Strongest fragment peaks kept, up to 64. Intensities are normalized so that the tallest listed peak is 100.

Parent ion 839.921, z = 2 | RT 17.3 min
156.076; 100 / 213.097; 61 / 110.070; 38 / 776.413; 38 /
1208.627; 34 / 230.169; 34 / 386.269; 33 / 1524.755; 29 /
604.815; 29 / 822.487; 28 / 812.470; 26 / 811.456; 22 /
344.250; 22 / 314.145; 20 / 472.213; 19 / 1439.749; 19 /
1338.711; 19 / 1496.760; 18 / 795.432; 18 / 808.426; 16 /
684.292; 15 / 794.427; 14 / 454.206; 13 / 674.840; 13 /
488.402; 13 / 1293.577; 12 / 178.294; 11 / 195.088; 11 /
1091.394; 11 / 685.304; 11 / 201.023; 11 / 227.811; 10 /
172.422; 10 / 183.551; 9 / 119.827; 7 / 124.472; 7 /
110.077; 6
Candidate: (+229.16)-RPGAAEPSPDGTTGH
Confidence in the match: 99%
Modified residues: a TMT 6/10/11-plex tag on the N-terminus
Elemental formula: C67[13C]4H112N21[15N]O25
Monoisotopic mass: 1677.8274 Da
Bond coverage: 7 of 14
Measured neutral mass: 1677.827 Da
Order taken from the database: P2-E6, P7-S8, P9-D10, G11-T12
Assignments:
110.070,immonium H
156.076,y1
195.088,y2-H2O
213.097,y2
230.169,cleaved tag
314.145,y3
386.269,b1
454.206,y5-H2O
472.213,y5
674.840,b12-NH3^2
684.292,y7
794.427,b6-NH3
811.456,b6

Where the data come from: Organisms in this study: Homo sapiens and Mus musculus. The sample: method: TMT isobaric labelling, high pH reversed-phase fractionation, nanoLC-MS/MS DDA; fraction: fraction 3. Protease for the digest: trypsin. Fragmentation was done with HCD.